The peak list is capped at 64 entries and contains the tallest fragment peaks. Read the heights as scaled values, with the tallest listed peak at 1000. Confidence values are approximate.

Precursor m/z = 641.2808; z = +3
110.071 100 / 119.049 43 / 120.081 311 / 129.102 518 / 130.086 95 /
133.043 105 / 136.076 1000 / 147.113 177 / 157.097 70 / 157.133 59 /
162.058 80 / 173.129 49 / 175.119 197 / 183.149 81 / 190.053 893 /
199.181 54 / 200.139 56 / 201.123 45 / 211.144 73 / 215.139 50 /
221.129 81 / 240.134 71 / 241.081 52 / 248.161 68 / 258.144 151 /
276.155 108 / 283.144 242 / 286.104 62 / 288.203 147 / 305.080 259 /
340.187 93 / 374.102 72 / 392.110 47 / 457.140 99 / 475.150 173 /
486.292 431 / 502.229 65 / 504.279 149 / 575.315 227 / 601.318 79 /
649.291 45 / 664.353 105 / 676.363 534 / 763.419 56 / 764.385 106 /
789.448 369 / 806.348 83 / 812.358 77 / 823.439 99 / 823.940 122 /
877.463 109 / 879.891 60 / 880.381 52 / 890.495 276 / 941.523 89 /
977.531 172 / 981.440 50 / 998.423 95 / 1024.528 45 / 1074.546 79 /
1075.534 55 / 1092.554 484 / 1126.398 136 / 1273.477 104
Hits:
1. YFTREDEGC(cam)YDPLEK: 0.99
Modified residues: carbamidomethylation on C9; Formula: C84H120N20O30S; Calculated monoisotopic mass: 1920.8200 Da; Explained intensity: 38%; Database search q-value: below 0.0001; Taxon: Homo sapiens; Residues the ladder does not order: T3-D6, P12-L13
Identified fragments: 120.081 is imm F | 129.102 is y1-18 | 130.086 is y1-17 | 133.043 is imm C(cam) | 136.076 is imm Y | 147.113 is y1 | 258.144 is y2-18 | 276.155 is y2 | 283.144 is a2 | 340.187 is PLE internal | 486.292 is y4 | 502.229 is TRED internal | 601.318 is y5 | 764.385 is y6 | 806.348 is y13^2 | 812.358 is b6 | 879.891 is y14^2 | 981.440 is y8 | 998.423 is b8

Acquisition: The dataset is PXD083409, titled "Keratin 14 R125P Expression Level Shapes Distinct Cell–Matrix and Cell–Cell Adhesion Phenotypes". The sample is from Homo sapiens. Recorded for this sample: material: integrin adhesion complexes from keratinocytes; time: 72 h culture; extract: DTBP-crosslinked integrin adhesion complex isolation, in-gel trypsin digestion. Proteins were proteolysed with trypsin. Analysis was carried out on Q Exactive HF.